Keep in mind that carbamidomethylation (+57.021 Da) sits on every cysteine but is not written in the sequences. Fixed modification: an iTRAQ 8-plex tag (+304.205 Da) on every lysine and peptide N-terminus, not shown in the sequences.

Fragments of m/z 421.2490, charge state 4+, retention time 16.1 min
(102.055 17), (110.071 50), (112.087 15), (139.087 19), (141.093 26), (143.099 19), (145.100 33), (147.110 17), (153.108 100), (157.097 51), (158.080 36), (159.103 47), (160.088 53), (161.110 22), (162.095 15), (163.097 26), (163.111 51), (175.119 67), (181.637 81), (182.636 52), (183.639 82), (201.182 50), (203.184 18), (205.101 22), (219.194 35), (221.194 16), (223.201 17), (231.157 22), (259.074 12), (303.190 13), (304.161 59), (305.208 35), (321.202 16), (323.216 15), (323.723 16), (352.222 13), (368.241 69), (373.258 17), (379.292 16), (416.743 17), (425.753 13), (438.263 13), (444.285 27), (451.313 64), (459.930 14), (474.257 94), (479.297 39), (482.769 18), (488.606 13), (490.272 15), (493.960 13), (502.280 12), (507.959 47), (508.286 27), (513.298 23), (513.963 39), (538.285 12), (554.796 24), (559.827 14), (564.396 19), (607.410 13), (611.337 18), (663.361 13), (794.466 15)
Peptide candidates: {"RLEEDQKR": "99%"}
Modified residues: only the fixed ones
Theoretical neutral mass: 1680.9732 Da
Cleavages seen: 7 of 7
Observed mass: 1680.967 Da
Stretches of unproven order: none
Peaks accounted for: 102.055 is Imm-E, 112.087 is Imm-R-17, 175.119 is y1, 231.157 is b1^2, 305.208 is whole tag, 352.222 is b3^2, 368.241 is y3^2, 416.743 is b4^2, 425.753 is y4^2, 474.257 is b5^2, 490.272 is y5^2, 538.285 is b6^2, 554.796 is y6^2, 607.410 is y2, 611.337 is y7^2

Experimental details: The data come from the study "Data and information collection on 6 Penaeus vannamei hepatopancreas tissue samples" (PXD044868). Sample organism: Penaeus vannamei. Experimental condition: material: hepatopancreas; treatment: white spot syndrome virus infection; time: 12 h post infection. Cleavage enzyme: trypsin. Acquisition was done on Q Exactive HF.